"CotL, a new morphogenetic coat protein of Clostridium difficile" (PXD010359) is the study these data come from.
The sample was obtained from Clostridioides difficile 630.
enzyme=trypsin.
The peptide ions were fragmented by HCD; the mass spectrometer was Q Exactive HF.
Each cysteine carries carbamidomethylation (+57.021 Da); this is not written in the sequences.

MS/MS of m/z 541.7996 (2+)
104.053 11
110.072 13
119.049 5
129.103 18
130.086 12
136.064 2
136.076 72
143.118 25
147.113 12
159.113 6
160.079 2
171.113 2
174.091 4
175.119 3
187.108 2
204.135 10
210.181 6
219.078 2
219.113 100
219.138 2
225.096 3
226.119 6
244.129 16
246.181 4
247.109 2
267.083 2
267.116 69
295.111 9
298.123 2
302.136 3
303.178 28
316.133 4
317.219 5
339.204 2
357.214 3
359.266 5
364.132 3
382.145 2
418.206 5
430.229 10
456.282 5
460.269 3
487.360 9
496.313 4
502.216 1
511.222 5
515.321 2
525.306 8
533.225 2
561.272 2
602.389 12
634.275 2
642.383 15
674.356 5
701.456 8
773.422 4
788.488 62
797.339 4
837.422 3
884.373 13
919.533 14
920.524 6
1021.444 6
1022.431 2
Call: YMSVDKIVK (almost certain, 99%)
PTMs: none
Calculated mass: 1081.5842 Da
Precursor mass error: +0.4 ppm
Bonds covered: 8 of 8
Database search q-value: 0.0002
Taxon: Clostridioides difficile
Measured neutral mass: 1081.585 Da
Peak labels: 136.076 Y immonium | 267.116 a(2) | 788.488 y(7) | 129.103 y(1)-H2O | 244.129 DK internal | 919.533 y(8) | 130.086 y(1)-NH3 | 147.113 y(1) | 602.389 y(5) | 104.053 M immonium | 430.229 SVDK internal | 295.111 b(2) | 487.360 y(4) | 701.456 y(6) | 159.113 SV-CO internal | 456.282 VDKI internal | 359.266 y(3) | 246.181 y(2) | 460.269 y(8)^2 | 357.214 DKI internal | 364.132 b(3)-H2O | 837.422 b(7) | 302.136 SVD internal | 187.108 SV internal | 219.078 MS internal | 382.145 b(3)